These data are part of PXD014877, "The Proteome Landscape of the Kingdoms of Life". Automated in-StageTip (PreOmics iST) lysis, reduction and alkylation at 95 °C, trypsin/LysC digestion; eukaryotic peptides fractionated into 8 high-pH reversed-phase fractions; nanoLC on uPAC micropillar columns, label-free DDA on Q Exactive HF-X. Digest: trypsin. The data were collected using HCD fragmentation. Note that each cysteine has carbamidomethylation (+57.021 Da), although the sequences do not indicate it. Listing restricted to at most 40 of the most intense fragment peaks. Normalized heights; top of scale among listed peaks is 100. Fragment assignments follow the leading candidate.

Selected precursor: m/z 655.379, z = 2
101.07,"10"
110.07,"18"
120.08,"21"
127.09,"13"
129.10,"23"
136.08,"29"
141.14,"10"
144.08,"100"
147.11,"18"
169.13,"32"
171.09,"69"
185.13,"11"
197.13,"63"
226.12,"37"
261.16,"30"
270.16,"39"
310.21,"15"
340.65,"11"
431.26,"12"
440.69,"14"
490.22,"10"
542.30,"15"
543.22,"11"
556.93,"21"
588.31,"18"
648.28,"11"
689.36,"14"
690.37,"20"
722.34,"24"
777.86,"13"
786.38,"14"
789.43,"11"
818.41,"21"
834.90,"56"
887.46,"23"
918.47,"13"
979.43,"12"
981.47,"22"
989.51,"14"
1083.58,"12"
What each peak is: 887.46 = y8; 542.30 = y10^2; 1083.58 = y10
Best candidate: ILPVTLDTPANR (tentative)